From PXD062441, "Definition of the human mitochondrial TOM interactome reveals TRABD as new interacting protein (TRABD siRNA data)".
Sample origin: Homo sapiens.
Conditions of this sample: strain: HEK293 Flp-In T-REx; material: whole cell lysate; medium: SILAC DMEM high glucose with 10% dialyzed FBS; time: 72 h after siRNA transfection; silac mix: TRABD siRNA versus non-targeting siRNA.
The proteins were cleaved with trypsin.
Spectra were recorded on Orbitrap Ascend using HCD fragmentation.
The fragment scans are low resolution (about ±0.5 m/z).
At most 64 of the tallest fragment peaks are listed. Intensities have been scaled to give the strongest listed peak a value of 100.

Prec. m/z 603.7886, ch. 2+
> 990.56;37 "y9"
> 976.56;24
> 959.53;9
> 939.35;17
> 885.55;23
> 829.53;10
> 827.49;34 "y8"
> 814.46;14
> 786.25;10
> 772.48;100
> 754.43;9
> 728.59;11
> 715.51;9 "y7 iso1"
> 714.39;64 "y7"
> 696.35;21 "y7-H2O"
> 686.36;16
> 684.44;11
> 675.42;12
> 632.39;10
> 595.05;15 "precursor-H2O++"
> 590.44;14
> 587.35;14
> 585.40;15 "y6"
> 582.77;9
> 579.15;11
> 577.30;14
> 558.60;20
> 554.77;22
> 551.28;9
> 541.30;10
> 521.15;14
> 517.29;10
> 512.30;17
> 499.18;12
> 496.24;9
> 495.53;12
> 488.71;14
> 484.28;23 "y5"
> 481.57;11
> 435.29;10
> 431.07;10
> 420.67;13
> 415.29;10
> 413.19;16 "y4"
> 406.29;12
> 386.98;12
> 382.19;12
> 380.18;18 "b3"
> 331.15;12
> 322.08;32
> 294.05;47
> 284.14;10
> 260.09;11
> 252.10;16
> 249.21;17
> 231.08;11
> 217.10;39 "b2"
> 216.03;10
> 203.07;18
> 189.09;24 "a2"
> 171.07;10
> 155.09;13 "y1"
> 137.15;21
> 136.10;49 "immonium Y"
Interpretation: SEYIETASGNK(+8.01), probability 99%
Modified residues: a heavy SILAC label on K11
Elemental formula: C44[13C]6H79N11[15N]2O21
Calculated mass: 1205.5655 Da
Share of listed intensity explained: 32%
Bond coverage: 7 of 10
Protein: Dynactin subunit 5 (DCTN5, Q9BTE1)
Species: Homo sapiens
Order not fixed by the main ion series: S1-E2, S8-N10